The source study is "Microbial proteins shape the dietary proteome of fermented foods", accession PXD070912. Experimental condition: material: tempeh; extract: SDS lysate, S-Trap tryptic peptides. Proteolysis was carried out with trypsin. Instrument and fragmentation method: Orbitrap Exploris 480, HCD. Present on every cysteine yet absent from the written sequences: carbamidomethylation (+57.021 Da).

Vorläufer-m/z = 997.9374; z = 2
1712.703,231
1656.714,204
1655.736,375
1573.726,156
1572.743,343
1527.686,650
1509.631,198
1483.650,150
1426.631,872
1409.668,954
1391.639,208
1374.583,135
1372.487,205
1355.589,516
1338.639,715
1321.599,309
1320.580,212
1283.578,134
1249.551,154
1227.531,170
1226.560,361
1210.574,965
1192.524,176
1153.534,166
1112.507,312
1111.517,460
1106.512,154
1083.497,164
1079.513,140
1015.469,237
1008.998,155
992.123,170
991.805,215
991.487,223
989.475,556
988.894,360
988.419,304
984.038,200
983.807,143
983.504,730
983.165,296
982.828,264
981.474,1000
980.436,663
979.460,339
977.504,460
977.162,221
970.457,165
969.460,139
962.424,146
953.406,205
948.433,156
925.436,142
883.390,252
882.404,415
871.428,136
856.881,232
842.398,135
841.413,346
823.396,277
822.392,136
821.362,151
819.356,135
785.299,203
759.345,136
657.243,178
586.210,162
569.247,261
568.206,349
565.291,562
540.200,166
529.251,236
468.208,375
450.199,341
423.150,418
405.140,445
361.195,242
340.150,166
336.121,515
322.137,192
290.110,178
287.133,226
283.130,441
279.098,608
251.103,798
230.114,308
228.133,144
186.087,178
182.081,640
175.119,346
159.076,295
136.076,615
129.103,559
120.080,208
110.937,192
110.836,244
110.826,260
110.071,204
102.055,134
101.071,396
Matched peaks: y(1) +Y at 182.081, y(2) +T at 283.130, y(3) +G at 340.150, y(4) +Q at 468.208, y(5) +T at 569.247, y(10) at 1153.534, y(11) +G at 1210.574, y(12) +Q at 1338.639, y(13) +A at 1409.668, y(14) +Y at 1572.743, b(2) +DY at 279.098, b(3) +G at 336.121, b(4) +S at 423.150, b(5) +Y at 586.210, b(6) +A at 657.243, b(7) +Q at 785.299, b(10) +GRI at 1111.517, b(11) +N[+0.9840] at 1226.560, b(12) +E at 1355.589, b(13) +A at 1426.631, b(14) +T at 1527.686, b(15) +Q at 1655.736, b(16)(2+) +G at 856.881, y(3)-18 at 322.137, y(4)-18 at 450.199, y(12)-17 at 1321.599, y(13)-18 at 1391.639, y(15)-18(2+) at 821.362, b(4)-18 at 405.140, b(5)-18 at 568.206, b(9)-18 at 980.436, b(14)-18 at 1509.631, b(15)-18(2+) at 819.356, a(2) at 251.103, GT internal at 159.076, QG internal at 186.087, TQ internal at 230.114, TQG internal at 287.133, immonium Q at 101.071, immonium E at 102.055, immonium Y at 136.076
ID: DYGSYAQGRIN[+0.9840]EATQGTY (confidence 0.90)
Mods: deamidation on N11 | Elemental formula: C85H123N23O33 | Precursor mass error: -2.6 ppm | Observed mass: 1993.860 Da